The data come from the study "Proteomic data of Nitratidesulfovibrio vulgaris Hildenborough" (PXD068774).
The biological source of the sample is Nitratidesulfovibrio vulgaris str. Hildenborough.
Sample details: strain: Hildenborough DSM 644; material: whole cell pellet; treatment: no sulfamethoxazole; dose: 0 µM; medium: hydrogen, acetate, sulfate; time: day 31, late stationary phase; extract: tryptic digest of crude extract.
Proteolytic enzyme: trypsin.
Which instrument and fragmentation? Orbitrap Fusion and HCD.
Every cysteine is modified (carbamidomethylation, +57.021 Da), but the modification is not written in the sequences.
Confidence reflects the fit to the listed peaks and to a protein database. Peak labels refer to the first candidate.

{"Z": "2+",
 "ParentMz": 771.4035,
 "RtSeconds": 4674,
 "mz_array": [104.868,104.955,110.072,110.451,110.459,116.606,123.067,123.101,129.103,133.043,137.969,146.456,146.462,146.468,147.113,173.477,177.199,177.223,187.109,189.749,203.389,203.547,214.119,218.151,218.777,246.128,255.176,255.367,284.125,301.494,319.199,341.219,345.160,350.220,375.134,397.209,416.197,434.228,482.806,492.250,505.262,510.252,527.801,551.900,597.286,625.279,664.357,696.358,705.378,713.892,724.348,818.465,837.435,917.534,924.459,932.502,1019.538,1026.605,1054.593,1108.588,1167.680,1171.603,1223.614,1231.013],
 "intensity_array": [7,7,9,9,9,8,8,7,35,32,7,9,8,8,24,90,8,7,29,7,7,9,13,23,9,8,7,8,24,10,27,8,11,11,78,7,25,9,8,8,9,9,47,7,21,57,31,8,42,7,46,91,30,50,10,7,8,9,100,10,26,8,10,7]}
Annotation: 147.113 [y1 +K] | 218.151 [y2 +A] | 319.199 [y3 +T] | 434.228 [y4 +D] | 505.262 [y5 +A] | 705.378 [y7 +SL] | 818.465 [y8 +I] | 917.534 [y9 +V] | 1054.593 [y10 +H] | 527.801 [y10²⁺] | 1167.680 [y11 +I] | 664.357 [y12²⁺ +C] | 713.892 [y13²⁺ +V] | 375.134 [b3 +DVC] | 625.279 [b5 +IH] | 724.348 [b6 +V] | 837.435 [b7 +I] | 924.459 [b8 +S] | 1108.588 [b10 +LA] | 1223.614 [b11 +D] | 129.103 [y1-H2O] | 1019.538 [b9-H2O] | 187.109 [a2] | 597.286 [a5] | 350.220 [internal-IHV] | 510.252 [internal-VCIH] | 110.072 [imm. H] | 133.043 [imm. C(cam)]
Proposed peptide: DVCIHVISLADTAK - firm
Elemental formula: C66H112N18O22S | Precursor error: +0.3 ppm | Intensity explained: 68% | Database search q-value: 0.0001 | Protein match: OmpA family protein (DVU_1422, Q72C62) | Protein positions: 181-194 | Taxon: Nitratidesulfovibrio vulgaris | Neutral mass: 1540.792 Da